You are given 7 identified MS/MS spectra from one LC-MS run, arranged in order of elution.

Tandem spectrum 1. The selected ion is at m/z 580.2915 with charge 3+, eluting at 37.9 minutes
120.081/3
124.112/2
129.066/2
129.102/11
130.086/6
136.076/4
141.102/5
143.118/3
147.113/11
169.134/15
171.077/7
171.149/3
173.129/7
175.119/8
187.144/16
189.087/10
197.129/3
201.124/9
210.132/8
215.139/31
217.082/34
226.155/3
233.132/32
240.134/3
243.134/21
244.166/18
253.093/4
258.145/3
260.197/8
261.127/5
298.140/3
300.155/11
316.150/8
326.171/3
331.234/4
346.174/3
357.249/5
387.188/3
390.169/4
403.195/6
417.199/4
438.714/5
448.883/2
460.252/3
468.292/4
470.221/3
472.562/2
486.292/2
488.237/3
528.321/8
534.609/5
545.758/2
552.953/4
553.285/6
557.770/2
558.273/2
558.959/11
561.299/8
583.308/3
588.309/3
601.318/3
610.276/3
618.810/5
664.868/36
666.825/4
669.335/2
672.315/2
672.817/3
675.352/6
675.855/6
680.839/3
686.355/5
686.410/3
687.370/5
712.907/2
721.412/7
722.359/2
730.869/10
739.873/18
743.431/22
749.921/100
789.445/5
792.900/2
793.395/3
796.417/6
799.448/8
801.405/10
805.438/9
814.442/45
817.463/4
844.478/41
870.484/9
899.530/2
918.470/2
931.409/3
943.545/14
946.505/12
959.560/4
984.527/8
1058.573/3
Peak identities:
y1 147.113
y2 260.197
y3 331.234
y4 468.292
y6 799.448
y7 870.484
y8 984.527
y9++ 561.299
y10++ 618.810
y11++ 675.352
y12++ 739.873
y13++ 796.417
b2 261.127
b3 390.169
y1-H2O 129.102
y1-NH3 130.086
y5-NH3 669.335
y12-H2O++ 730.869
b2-CH4SO 197.129
b3-CH4SO 326.171
a2 233.132
precursor-CH4SO+++ 558.959
y11++ M+1 675.855
Rank 1: M[+15.9949]IELDHNALW[+31.9898]HALK
Estimated confidence: 90%
Precursor error: +1.1 ppm
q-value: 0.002
Protein: Large ribosomal subunit protein bL25 (rplY, Q0KEP9)
Order not fixed by the main ion series: L9-W10

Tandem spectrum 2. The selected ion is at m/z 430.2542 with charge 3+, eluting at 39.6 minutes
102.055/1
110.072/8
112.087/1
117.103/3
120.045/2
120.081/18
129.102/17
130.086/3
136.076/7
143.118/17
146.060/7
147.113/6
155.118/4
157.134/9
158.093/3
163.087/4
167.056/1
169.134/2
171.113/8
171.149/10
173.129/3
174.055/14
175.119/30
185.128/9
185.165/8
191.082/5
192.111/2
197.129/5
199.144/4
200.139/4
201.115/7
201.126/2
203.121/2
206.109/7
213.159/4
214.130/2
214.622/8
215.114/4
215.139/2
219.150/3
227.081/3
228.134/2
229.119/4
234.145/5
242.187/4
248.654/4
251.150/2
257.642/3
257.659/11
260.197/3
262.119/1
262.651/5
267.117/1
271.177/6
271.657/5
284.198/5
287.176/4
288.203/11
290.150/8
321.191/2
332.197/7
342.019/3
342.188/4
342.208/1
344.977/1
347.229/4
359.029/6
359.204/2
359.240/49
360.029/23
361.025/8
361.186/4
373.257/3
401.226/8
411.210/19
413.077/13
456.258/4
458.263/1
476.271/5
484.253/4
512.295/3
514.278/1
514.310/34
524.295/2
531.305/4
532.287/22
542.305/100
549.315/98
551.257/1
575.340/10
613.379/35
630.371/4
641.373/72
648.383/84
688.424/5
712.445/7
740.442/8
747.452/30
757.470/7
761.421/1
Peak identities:
y1 175.119
y2 288.203
y3 359.240
y4 549.315
y5 648.383
y6 747.452
b2 214.130
b3 342.188
b4++ 215.114
b5 542.305
b5++ 271.657
b6 641.373
b6++ 321.191
b7 740.442
y1-NH3 158.093
y2-NH3 271.177
y4-H2O 531.305
y4-NH3 532.287
b3-NH3++ 163.087
b4-H2O 411.210
b4-H2O++ 206.109
b5-H2O 524.295
b5-H2O++ 262.651
a5 514.310
a6 613.379
a7 712.445
AI-CO internal 157.134
VV-CO internal 171.149
SL-CO internal 173.129
AI internal 185.128
LV-CO internal 185.165
VV internal 199.144
SL internal 201.126
LV internal 213.159
W[+3.9949]A internal 262.119
VW[+3.9949] internal 290.150
VW[+3.9949]A internal 361.186
imm. R-NH3 112.087
Rank 1: RGQSLVVW[+3.9949]AIR
Estimated confidence: 90%
Precursor error: -0.3 ppm
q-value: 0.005
Protein: Glutamate synthase [NADPH] small chain (gltD, Q0K673)
Order not fixed by the main ion series: R1-G2

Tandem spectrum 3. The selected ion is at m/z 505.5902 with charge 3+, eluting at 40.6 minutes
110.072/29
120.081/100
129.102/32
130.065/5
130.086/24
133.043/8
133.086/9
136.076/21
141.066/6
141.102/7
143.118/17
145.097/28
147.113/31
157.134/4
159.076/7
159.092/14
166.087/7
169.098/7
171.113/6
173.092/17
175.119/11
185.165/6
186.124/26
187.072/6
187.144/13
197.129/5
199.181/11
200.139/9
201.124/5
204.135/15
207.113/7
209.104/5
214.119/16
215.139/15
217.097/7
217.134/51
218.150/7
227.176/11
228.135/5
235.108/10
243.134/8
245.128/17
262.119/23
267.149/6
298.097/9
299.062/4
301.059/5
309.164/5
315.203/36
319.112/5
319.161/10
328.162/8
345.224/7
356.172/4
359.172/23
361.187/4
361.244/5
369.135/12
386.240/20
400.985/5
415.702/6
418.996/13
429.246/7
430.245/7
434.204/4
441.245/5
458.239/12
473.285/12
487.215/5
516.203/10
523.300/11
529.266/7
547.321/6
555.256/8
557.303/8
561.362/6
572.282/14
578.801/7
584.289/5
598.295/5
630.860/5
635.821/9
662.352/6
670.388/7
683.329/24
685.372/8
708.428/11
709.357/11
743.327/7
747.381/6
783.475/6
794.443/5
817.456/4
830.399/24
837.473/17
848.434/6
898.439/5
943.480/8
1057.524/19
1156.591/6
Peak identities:
y1 147.113
y2 218.150
y3 315.203
y4 386.240
y5 523.300
y6 683.329
y7 830.399
y7++ 415.702
y8 943.480
y9 1057.524
y9++ 529.266
y10 1156.591
y10++ 578.801
y11++ 635.821
y12++ 709.357
b2 245.128
b3 359.172
b4 458.239
b5 572.282
b6 685.372
y1-H2O 129.102
y1-NH3 130.086
y2-H2O 200.139
y2-NH3 201.124
b5-NH3 555.256
a2 217.134
a4 430.245
AP-CO internal 141.102
AP internal 169.098
NV-CO internal 186.124
HA internal 209.104
NV internal 214.119
NL internal 228.135
FN internal 262.119
C[+57.0215]H internal 298.097
NVN internal 328.162
FNV internal 361.187
C[+57.0215]HA internal 369.135
NVNL internal 441.245
FC[+57.0215]HA internal 516.203
imm. H 110.072
imm. F 120.081
imm. C(cam) 133.043
Rank 1: PFNVNLFC[+57.0215]HAPAK
Estimated confidence: 99%
Precursor error: -0.8 ppm
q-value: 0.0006
Protein: Nitronate monooxygenase (H16_B1763, Q0K0C9)
Order not fixed by the main ion series: none

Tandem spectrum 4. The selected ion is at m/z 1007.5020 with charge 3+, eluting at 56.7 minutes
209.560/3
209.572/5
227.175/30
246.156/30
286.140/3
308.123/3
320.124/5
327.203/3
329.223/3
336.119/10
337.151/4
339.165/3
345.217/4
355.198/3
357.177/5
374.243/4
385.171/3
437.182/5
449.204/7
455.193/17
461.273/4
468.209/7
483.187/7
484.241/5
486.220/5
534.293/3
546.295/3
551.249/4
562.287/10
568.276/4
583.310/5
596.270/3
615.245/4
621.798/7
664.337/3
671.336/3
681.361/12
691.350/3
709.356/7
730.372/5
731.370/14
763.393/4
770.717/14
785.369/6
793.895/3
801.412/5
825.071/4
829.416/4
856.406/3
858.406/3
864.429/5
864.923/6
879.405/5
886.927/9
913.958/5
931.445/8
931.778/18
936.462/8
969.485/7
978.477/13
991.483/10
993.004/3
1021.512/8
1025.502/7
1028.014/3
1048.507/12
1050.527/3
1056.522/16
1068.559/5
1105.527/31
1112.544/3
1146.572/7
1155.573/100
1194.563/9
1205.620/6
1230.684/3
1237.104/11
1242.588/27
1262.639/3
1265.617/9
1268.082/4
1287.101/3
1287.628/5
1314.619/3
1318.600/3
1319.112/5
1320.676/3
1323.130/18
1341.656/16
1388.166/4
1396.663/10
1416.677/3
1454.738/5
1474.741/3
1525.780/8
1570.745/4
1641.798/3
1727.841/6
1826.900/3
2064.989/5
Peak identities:
y2 246.156
y7 731.370
y9 991.483
y10 1048.507
y11 1105.527
y12 1242.588
y12++ 621.798
y13 1341.656
y13++ 671.336
y14 1454.738
y15 1525.780
y15++ 763.393
y17 1727.841
y17++ 864.429
y18 1826.900
y18++ 913.958
y19++ 978.477
y20++ 1028.014
y21++ 1056.522
y23++ 1155.573
y24++ 1237.104
y25++ 1265.617
y26++ 1323.130
y27++ 1396.663
y27+++ 931.445
b2 227.175
b3 374.243
b5 546.295
b6 709.356
y23-H2O++ 1146.572
y26-NH3++ 1314.619
b6-H2O 691.350
a6 681.361
GVE internal 286.140
FN[+0.9840]G internal 320.124
N[+0.9840]GY internal 336.119
PTGV internal 355.198
FN[+0.9840]GY internal 483.187
PTGVE internal 484.241
PATTD internal 486.220
PTGVEV internal 583.310
y17++ M+1 864.923
y27+++ M+1 931.778
Rank 1: LLFN[+0.9840]GYPTGVEVSDAIVHGGPYPATTDAR as its M+2 isotope
Estimated confidence: 90%
Protein: Aldehyde dehydrogenase (NADP(+)) (H16_B0322, Q0K4F2)
Order not fixed by the main ion series: P7-T8, S13-D14, P21-Y22, P23-D27, A28-R29

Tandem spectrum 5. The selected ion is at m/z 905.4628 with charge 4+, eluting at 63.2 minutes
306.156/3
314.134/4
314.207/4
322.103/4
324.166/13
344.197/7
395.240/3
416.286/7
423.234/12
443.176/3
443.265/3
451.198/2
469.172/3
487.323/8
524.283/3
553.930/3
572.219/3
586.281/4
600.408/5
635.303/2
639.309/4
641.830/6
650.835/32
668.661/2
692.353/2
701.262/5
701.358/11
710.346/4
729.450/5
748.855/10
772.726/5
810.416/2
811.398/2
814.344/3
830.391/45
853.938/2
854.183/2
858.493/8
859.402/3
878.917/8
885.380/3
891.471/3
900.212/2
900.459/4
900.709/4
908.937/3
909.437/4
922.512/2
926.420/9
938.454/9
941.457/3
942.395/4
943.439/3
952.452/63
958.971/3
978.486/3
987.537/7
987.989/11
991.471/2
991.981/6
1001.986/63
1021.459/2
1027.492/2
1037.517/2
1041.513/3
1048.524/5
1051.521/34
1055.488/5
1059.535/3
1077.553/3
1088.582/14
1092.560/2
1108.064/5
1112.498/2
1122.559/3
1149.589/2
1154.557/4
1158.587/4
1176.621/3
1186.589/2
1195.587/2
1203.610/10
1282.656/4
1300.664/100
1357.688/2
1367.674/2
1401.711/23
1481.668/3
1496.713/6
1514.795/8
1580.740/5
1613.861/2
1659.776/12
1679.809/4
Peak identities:
y4 416.286
y5 487.323
y6 600.408
y7 729.450
y8 858.493
y9 987.537
y10 1088.582
y11 1203.610
y12 1300.664
y12++ 650.835
y13 1401.711
y13++ 701.358
y14 1514.795
y15 1613.861
b3 324.166
b4 423.234
b5 524.283
b6 639.309
b7 710.346
b8 811.398
b9 926.420
b10 1112.498
b12 1367.674
b13 1496.713
b13++ 748.855
b14 1659.776
b14++ 830.391
b14+++ 553.930
b15++ 878.917
b15+++ 586.281
b16++ 952.452
b16+++ 635.303
b17++ 1001.986
b18++ 1051.521
b19++ 1108.064
b20++ 1158.587
b20+++ 772.726
y11-NH3 1186.589
y12-H2O 1282.656
y12-H2O++ 641.830
y13-H2O++ 692.353
b3-H2O 306.156
b16-H2O++ 943.439
b20-H2O++ 1149.589
a4 395.240
precursor-H2O++++ 900.212
precursor-NH3++++ 900.459
TPD internal 314.134
VLT internal 314.207
PFV internal 344.197
PDTE internal 443.176
PFVV internal 443.265
PDTEE internal 572.219
PDTEEE internal 701.262
precursor-NH3++++ M+1 900.709
Rank 1: VSHVTDATDWRVEYPFVVLTPDTEEEIAGLVK as its M+3 isotope
Estimated confidence: 99%
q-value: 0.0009
Protein: DUF3683 domain-containing protein (glpCD, Q0KEI0)
Order not fixed by the main ion series: V1-H3, R11-V12, G29-K32

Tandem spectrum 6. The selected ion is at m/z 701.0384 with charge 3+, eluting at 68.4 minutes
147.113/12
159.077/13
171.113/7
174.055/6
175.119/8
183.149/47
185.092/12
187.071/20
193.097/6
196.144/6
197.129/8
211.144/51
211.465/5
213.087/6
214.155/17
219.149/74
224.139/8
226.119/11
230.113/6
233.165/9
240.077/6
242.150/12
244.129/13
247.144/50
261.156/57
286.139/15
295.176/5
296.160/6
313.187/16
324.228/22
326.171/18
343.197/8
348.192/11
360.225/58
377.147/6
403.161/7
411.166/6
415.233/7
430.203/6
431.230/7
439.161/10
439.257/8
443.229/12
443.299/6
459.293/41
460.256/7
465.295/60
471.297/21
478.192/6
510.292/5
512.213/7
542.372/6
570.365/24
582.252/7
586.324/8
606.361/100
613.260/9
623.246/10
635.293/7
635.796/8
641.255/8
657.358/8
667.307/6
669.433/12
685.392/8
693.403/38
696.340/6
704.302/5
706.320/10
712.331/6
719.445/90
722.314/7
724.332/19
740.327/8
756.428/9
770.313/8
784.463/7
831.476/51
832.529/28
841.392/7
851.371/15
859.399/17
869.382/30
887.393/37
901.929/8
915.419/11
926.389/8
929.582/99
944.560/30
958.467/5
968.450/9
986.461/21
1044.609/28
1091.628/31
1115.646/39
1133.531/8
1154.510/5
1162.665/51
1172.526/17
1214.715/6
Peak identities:
y1 147.113
y2 261.156
y3 360.225
y4 459.293
y5 606.361
y6 719.445
y7 832.529
y8 929.582
y8++ 465.295
y9 1044.609
y10 1115.646
y11 1214.715
b2 247.144
b3 348.192
b5 667.307
b6 724.332
b7 887.393
b8 986.461
b10 1172.526
y2-NH3 244.129
y3-NH3 343.197
b4-H2O 431.230
b6-H2O 706.320
b7-H2O 869.382
b8-H2O 968.450
b10-H2O 1154.510
a2 219.149
a6 696.340
a7 859.399
a8 958.467
AD-CO internal 159.077
VA internal 171.113
PL-CO internal 183.149
DP-CO internal 185.092
AD internal 187.071
PL internal 211.144
DP internal 213.087
VAD internal 286.139
VVN internal 313.187
PLI internal 324.228
DPL internal 326.171
TW[+31.9898]G internal 377.147
W[+31.9898]GY internal 439.161
DPLI internal 439.257
FVVN internal 460.256
PLIF internal 471.297
TTW[+31.9898]G internal 478.192
PLIFV internal 570.365
PLIFVV internal 669.433
Rank 1: FVTTW[+31.9898]GYVADPLIFVVNK
Estimated confidence: 90%
Precursor error: +0.1 ppm
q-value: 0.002
Protein: DctP family TRAP transporter solute-binding subunit (H16_A1328, Q0KC03)
Order not fixed by the main ion series: F1-V2, T4-W5

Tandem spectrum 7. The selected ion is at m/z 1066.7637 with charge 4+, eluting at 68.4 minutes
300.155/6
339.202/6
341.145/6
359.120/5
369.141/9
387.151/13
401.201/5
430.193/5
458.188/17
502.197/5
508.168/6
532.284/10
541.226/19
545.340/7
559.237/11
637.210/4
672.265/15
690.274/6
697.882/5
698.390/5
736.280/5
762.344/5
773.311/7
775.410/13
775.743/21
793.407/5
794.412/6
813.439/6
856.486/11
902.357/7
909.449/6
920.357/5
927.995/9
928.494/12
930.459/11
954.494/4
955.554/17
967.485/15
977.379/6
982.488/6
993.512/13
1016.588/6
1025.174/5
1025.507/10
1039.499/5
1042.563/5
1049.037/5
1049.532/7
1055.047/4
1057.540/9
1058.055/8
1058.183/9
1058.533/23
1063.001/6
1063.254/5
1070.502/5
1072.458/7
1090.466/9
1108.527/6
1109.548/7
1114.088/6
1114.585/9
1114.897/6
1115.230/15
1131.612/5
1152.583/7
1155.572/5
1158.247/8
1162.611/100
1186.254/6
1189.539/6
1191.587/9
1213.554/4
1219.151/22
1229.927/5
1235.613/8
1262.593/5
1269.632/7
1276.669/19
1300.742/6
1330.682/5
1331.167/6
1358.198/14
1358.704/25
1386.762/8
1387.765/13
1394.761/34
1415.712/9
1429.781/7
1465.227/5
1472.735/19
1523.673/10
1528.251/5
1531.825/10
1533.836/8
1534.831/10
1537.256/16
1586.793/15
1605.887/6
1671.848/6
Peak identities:
y6 856.486
y7 955.554
y11 1394.761
y11++ 697.882
y12 1531.825
y15++ 927.995
y16++ 993.512
y17++ 1057.540
y18++ 1114.088
y19++ 1162.611
y19+++ 775.410
y20++ 1219.151
y21++ 1276.669
y22++ 1358.198
y23++ 1415.712
y24++ 1472.735
y25++ 1537.256
y25+++ 1025.174
y26++ 1586.793
y26+++ 1058.183
y28++ 1671.848
y28+++ 1114.897
y30+++ 1191.587
b4 387.151
b5 458.188
b6 559.237
b7 690.274
b9 920.357
b10 977.379
b11 1090.466
b12 1189.539
y17-NH3++ 1049.037
y25-H2O++ 1528.251
b4-H2O 369.141
b6-H2O 541.226
b7-H2O 672.265
b8-H2O 773.311
b9-H2O 902.357
b11-H2O 1072.458
a5 430.193
EGI internal 300.155
PLQ internal 339.202
END internal 359.120
TEGI internal 401.201
NDYD internal 508.168
y11++ M+1 698.390
y19+++ M+1 775.743
y15++ M+1 928.494
y25+++ M+1 1025.507
y17-NH3++ M+1 1049.532
y18++ M+1 1114.585
y28+++ M+1 1115.230
y22++ M+1 1358.704
Rank 1: N[+0.9840]GVDATMTEGIVENDYDLPLQMSVHHPQVDVPVLWWR as its M+2 isotope
Estimated confidence: 90%
Protein: Aerobic-type carbon monoxide dehydrogenase homolog, large subunit (coxL2, Q0KDS2)
Order not fixed by the main ion series: N1-D4, T8-E9, S23-H25, P27-D30, P32-R37

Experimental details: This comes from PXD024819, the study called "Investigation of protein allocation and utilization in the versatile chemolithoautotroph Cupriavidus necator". The sample was sourced from Cupriavidus necator H16. Experimental condition: strain: H16 (DSM 428); genome: GCA_000009285.2; material: whole cells; setting: chemostat steady state; medium: minimal medium, ammonium limitation (fructose carbon source); dilution rate: 0.25 per hour. Protease for the digest: trypsin. The spectra come from Q Exactive HF, and fragmentation was by HCD.